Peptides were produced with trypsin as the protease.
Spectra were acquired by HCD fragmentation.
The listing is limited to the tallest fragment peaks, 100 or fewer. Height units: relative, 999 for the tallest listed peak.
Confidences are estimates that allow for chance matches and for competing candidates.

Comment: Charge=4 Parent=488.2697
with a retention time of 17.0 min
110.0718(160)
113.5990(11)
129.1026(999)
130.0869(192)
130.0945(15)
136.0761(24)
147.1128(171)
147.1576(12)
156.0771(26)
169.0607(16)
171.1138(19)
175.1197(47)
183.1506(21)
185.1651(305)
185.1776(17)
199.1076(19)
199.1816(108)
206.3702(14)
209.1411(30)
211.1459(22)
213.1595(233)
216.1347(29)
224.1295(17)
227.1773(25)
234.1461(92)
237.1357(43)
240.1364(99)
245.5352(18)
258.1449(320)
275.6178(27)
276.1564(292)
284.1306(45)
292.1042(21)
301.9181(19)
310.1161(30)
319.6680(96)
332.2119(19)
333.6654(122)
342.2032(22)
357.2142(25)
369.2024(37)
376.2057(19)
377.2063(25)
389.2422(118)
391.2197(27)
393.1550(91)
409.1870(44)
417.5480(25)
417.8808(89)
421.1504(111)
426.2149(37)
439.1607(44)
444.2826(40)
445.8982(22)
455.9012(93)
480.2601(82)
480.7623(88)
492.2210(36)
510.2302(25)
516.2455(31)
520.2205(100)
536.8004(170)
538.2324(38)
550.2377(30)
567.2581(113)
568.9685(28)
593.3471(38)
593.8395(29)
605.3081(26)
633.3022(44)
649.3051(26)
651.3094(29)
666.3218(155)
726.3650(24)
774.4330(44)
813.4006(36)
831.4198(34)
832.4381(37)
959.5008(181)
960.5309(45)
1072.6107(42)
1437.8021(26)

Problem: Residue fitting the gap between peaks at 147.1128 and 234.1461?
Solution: The step is 87.0333; serine (S) has residue mass 87.0320 and matches it.

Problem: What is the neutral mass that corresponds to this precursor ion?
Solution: Subtract 1.00728 from the m/z and multiply the result by 4: 1949.050 Da.

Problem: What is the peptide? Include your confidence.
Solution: VKEGDHVIIGQC[+57.0215]R[+14.0157]PLSK
Confidence: probable
Could also be: none close

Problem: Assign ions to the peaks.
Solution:
ion	m/z
y1	147.1128
y2	234.1461
y4	444.2826
y6	774.4330
y8	959.5008
y8++	480.2601
y9++	536.8004
y10++	593.3471
b3	357.2142
b6	666.3218
b6++	333.6654
y1-H2O	129.1026
y1-NH3	130.0869
y2-H2O	216.1347
b2-NH3	211.1459
b4-NH3++	199.1076
GDH internal	310.1161
GDHV internal	409.1870
EGDH internal	439.1607
immonium H	110.0718
y8++ isotope	480.7623